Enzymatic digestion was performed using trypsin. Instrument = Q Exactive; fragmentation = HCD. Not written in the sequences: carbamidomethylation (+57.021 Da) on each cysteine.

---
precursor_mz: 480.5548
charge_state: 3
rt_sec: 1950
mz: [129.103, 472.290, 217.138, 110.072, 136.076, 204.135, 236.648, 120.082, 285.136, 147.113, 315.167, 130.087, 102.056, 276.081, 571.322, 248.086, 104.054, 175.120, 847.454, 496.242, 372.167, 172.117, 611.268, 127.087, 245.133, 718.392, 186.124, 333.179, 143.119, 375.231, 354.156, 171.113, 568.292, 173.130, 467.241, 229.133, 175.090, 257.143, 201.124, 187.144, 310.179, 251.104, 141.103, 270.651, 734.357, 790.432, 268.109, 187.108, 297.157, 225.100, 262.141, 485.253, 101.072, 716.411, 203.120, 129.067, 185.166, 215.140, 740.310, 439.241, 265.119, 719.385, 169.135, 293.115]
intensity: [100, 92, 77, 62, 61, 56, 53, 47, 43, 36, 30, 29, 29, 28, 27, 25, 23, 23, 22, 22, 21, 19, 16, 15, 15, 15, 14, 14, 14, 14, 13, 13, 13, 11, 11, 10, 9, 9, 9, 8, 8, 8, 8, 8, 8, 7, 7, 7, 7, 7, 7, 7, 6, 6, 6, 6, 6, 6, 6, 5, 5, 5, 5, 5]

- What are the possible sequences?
  FHSLTNEDYEGK
Match confidence: confident

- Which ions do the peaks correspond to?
  102.056 [imm. E] | 110.072 [imm. H] | 120.082 [imm. F] | 129.103 [y1-H2O] | 130.087 [y1-NH3] | 136.076 [imm. Y] | 147.113 [y1] | 186.124 [y2-H2O] | 187.108 [y2-NH3] | 204.135 [y2] | 257.143 [a2] | 285.136 [b2] | 315.167 [y3-H2O] | 333.179 [y3] | 354.156 [b3-H2O] | 372.167 [b3] | 467.241 [b4-H2O] | 485.253 [b4] | 496.242 [y4] | 568.292 [b5-H2O] | 611.268 [y5] | 740.310 [y6]

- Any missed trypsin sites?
  No missed cleavages.

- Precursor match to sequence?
  +4.2 ppm, based on a calculated m/z of 480.5528.

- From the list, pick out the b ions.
  b2, b3 and b4.

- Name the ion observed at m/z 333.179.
  The peak at m/z 333.179 is assigned to y3, which represents the last 3 residues (EGK), charge 1+.